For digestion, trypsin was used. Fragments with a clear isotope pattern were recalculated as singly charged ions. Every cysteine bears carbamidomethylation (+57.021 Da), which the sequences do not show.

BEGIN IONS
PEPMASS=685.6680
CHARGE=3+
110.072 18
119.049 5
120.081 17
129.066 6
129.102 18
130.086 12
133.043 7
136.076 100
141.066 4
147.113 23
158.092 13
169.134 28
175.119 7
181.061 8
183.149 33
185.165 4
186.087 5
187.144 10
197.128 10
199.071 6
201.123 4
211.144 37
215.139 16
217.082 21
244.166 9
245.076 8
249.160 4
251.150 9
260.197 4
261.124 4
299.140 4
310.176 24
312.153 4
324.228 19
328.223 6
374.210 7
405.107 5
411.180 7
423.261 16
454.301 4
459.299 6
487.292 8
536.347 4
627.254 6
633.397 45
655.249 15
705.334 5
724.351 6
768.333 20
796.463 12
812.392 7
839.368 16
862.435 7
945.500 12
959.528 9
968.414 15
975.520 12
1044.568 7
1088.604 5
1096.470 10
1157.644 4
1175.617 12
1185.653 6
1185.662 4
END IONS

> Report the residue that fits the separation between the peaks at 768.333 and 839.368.
With a residue mass of 71.037, alanine (A) matches the gap of 71.035.

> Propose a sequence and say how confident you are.
1) DECLHLAEQYYPIIYK 0.99

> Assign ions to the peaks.
m/z 110.07: immonium H
m/z 129.10: y1-18
m/z 130.09: y1-17
m/z 133.04: immonium C(cam)
m/z 136.08: immonium Y
m/z 147.11: y1
m/z 183.15: int PI-28
m/z 211.14: int PI
m/z 217.08: a2
m/z 245.08: b2
m/z 251.15: int LH
m/z 261.12: int YP
m/z 310.18: y2
m/z 324.23: int PII
m/z 374.21: int YPI
m/z 405.11: b3
m/z 411.18: b7-18^2+
m/z 423.26: y3
m/z 487.29: int YPII
m/z 536.35: y4
m/z 627.25: a5
m/z 633.40: y5
m/z 655.25: b5
m/z 768.33: b6
m/z 796.46: y6
m/z 839.37: b7
m/z 959.53: y7
m/z 968.41: b8
m/z 1096.47: b9